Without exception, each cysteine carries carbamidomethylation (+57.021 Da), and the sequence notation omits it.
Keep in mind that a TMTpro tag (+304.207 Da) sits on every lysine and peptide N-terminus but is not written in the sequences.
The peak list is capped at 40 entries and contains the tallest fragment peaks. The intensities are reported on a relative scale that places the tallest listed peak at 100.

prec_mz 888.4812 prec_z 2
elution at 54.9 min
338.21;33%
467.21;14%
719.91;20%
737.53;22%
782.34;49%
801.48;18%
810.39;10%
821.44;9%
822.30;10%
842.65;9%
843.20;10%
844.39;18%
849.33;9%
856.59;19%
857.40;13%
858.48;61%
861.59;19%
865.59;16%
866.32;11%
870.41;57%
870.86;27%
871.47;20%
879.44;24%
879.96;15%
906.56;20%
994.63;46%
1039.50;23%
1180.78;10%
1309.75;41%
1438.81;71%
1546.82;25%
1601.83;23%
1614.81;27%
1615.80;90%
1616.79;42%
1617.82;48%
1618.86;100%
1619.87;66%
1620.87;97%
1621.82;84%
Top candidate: KQEWEEYR
Confidence: 0.99
Calculated mass: 1774.9499 Da; Mass error: -1.2 ppm; Bonds covered: 7 of 7; Species: Streptomyces formicae
Marked peaks:
338.21 y2
467.21 y3
719.91 b6²⁺
737.53 b1
782.34 y5
801.48 b7²⁺
865.59 b2
879.44 p-H2O²⁺
994.63 b3
1039.50 y7
1180.78 b4
1309.75 b5
1438.81 b6
1601.83 b7

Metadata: Taxonomy: Streptomyces formicae. The sample: material: whole-cell biomass; medium: SFM agar; time: 5 days growth. Proteins were proteolysed with trypsin. Acquired on Orbitrap Eclipse with CID. Low-resolution MS/MS; allow 0.5 m/z on fragment masses.